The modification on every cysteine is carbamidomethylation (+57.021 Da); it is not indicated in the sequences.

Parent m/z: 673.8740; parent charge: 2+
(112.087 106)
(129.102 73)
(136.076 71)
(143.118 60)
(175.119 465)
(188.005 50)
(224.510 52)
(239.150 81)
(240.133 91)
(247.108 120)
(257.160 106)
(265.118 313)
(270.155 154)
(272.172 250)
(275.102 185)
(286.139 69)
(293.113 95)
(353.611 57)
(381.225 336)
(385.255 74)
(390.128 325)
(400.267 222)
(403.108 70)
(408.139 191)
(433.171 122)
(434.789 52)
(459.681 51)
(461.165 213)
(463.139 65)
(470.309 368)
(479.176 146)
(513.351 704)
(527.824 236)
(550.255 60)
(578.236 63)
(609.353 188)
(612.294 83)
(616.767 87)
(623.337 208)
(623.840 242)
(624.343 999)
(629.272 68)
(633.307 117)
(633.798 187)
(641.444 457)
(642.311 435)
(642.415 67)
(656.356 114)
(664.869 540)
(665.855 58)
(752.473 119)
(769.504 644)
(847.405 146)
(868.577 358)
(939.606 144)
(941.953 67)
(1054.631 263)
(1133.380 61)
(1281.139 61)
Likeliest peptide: EYDAVQKPLKR [near certain]
PTMs: none | Precursor mass error: -1.4 ppm | Matched intensity: 56% | Cleavages seen: 8 of 10 | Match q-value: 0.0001 | Measured neutral mass: 1345.733 Da
Labelled peaks:
(112.087 106) <imm(R-NH3)>
(129.102 73) <?>
(136.076 71) <imm(Y)>
(143.118 60) <?>
(175.119 465) <y1>
(188.005 50) <?>
(224.510 52) <?>
(239.150 81) <?>
(240.133 91) <?>
(247.108 120) <?>
(257.160 106) <int QK>
(265.118 313) <a2>
(270.155 154) <?>
(272.172 250) <?>
(275.102 185) <b2-H2O>
(286.139 69) <int DAV>
(293.113 95) <b2>
(353.611 57) <?>
(381.225 336) <?>
(385.255 74) <y6^2>
(390.128 325) <b3-H2O>
(400.267 222) <?>
(403.108 70) <?>
(408.139 191) <b3>
(433.171 122) <?>
(434.789 52) <y7^2>
(459.681 51) <?>
(461.165 213) <b4-H2O>
(463.139 65) <?>
(470.309 368) <y8^2>
(479.176 146) <b4>
(513.351 704) <y4>
(527.824 236) <y9^2>
(550.255 60) <?>
(578.236 63) <?>
(609.353 188) <y10^2>
(612.294 83) <?>
(616.767 87) <?>
(623.337 208) <?>
(623.840 242) <?>
(624.343 999) <?>
(629.272 68) <?>
(633.307 117) <?>
(633.798 187) <?>
(641.444 457) <y5>
(642.311 435) <?>
(642.415 67) <?>
(656.356 114) <?>
(664.869 540) <p-H2O^2>
(665.855 58) <?>
(752.473 119) <y6-NH3>
(769.504 644) <y6>
(847.405 146) <?>
(868.577 358) <y7>
(939.606 144) <y8>
(941.953 67) <?>
(1054.631 263) <y9>
(1133.380 61) <?>
(1281.139 61) <?>

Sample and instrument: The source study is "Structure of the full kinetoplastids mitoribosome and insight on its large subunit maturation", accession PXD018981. The study covers Leishmania tarentolae and Trypanosoma cruzi cruzi. Cryo-EM study of mitoribosomes purified from the kinetoplastid parasites Leishmania tarentolae and Trypanosoma cruzi. Proteomics of the purified mitoribosome samples identifies their protein composition. The two species are analysed separately, without a treatment comparison. The peptides result from digestion with trypsin. Mass spectrometer: Q Exactive.